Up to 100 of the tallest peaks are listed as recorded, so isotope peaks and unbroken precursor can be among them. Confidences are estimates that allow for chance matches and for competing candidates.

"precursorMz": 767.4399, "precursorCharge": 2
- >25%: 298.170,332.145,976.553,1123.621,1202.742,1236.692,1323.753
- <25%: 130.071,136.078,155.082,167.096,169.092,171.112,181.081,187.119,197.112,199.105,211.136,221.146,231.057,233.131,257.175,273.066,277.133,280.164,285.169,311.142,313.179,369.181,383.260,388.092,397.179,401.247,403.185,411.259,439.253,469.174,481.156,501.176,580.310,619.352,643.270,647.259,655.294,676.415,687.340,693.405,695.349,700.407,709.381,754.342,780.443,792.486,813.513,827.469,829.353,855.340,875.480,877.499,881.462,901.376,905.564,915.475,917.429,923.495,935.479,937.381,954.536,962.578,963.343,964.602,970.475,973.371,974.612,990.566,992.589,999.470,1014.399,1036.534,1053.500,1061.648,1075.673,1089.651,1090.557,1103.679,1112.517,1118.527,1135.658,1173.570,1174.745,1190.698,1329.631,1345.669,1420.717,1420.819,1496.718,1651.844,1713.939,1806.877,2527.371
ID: LPSIFYLRIVPSE
P(correct): 99%
Elemental formula: C74H116N16O19
Precursor error: +3.2 ppm
Intensity explained: 45%
Bonds covered: 10 of 12
Species: Homo sapiens
Precursor neutral mass: 1532.865 Da
Order taken from the database: P11-E13
Peak assignments:
1123.62: y9
1202.74: b10
1323.75: y11
976.55: y8
298.17: b3
332.15: y3
1236.69: y10
990.57: b8
1174.75: a10
1420.82: y12
1075.67: a9
813.51: y7
962.58: a8
311.14: FY internal
280.16: b3-H2O
700.41: y6
136.08: imm(Y)
1103.68: b9
211.14: b2
411.26: b4

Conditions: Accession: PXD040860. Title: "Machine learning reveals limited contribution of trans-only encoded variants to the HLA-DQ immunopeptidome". The sample was obtained from Homo sapiens. Recorded for this sample: run type: fraction series; strain: IHW09013; material: HLA-homozygous B lymphoblastoid cells; medium: RPMI with 15% fetal bovine serum and sodium pyruvate; extract: HLA-DQ-bound peptides (SPVL3 antibody affinity eluate); fraction: RP-HPLC fraction 26. The spectra come from peptides that were not subjected to protease digestion. The instrument in this experiment was TripleTOF 5600.